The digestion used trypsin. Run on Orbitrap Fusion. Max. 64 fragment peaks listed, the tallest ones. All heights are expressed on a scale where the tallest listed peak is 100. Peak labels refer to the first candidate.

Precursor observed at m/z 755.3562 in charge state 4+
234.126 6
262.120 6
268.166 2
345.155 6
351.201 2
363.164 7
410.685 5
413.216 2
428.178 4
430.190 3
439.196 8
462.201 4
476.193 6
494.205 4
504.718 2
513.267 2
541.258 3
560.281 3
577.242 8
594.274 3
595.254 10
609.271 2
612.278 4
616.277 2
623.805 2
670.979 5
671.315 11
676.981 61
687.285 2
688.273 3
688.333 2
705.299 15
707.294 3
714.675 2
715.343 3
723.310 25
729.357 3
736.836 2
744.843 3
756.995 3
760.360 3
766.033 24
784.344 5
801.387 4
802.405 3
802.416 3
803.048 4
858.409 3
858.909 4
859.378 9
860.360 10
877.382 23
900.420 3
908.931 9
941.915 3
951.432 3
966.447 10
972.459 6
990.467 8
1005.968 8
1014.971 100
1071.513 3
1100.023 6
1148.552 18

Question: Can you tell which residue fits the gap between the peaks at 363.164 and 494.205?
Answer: That is a gap of 131.041, so it matches methionine (M) (residue mass 131.040).

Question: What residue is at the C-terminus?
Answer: It is lysine (K).

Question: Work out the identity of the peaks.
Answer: a2 at 234.126 | b2 at 262.120 | internal-PGL at 268.166 | b3-H2O at 345.155 | b3 at 363.164 | y3 at 413.216 | internal-PDTN at 428.178 | internal-TMTQ at 462.201 | b4-H2O at 476.193 | b4 at 494.205 | internal-PDTNI at 541.258 | y4 at 560.281 | b5-H2O at 577.242 | b5 at 595.254 | y5-NH3 at 671.315 | y17+++ at 676.981 | y5 at 688.333 | b6-H2O at 705.299 | y18+++ at 714.675 | b6 at 723.310 | y12++ at 744.843 | y20+++ at 766.033 | y13++ at 801.387 | y14++ at 858.409 | y14++ isotope at 858.909 | b8-H2O at 859.378 | b8-NH3 at 860.360 | b8 at 877.382 | y15-NH3++ at 900.420 | y15++ at 908.931 | y16++ at 966.447 | b9-H2O at 972.459 | b9 at 990.467 | y17-H2O++ at 1005.968 | y17++ at 1014.971 | y18++ at 1071.513 | y19++ at 1100.023 | y20++ at 1148.552

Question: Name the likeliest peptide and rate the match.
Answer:
- NFTMTQPGLPDTNIQDHSGYLQFEHK - 99%

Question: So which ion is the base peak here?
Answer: The annotation at m/z 1014.971 is y17++, which stands for the last 17 residues (PDTNIQDHSGYLQFEHK), charge 2+.

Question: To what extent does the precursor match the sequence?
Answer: That is an error of -0.7 ppm, since the calculated m/z is 755.3567.

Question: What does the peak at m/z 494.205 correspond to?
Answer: m/z 494.205 represents b4, namely the first 4 residues (NFTM), charge 1+.